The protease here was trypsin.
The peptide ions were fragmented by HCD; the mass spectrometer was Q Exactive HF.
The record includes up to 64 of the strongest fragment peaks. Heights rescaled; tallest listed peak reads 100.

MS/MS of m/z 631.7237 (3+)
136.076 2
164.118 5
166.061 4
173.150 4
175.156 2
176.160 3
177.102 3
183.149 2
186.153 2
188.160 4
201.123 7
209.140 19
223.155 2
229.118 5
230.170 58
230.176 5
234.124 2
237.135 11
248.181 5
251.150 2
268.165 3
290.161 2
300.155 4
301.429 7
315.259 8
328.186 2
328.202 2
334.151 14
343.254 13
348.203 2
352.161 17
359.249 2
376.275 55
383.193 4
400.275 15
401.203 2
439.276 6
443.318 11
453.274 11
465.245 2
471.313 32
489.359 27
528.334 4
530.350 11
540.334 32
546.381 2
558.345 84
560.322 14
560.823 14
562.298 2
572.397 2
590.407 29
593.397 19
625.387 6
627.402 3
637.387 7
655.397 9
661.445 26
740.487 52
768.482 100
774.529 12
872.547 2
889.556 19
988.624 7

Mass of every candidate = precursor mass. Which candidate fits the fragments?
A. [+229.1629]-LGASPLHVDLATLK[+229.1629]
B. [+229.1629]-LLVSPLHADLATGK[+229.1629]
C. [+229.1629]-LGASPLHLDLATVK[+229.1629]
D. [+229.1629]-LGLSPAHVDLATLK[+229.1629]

[+229.1629]-LGASPLHVDLATLK[+229.1629], labeled A.

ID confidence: very high
Peak identities: internal-DL-CO 201.123, internal-HV-CO 209.140, internal-LH-CO 223.155, internal-DL 229.118, cleaved tag 230.170, internal-HV 237.135, internal-LH 251.150, internal-DLA 300.155, a1 315.259, internal-VDL 328.186, b1 343.254, internal-PLH 348.203, internal-HVD 352.161, y1-NH3 359.249, y1 376.275, b2 400.275, internal-DLAT 401.203, a3 443.318, b7++ 453.274, internal-LHVD 465.245, b3 471.313, y2 489.359, a4 530.350, b4-H2O 540.334, b4 558.345, b9++ 560.322, b9++ M+1 560.823, internal-PLHVD 562.298, y3-H2O 572.397, y3 590.407, a5 627.402, b5-H2O 637.387, b5 655.397, y4 661.445, a6 740.487, b6 768.482, y5 774.529, y6 889.556, y7 988.624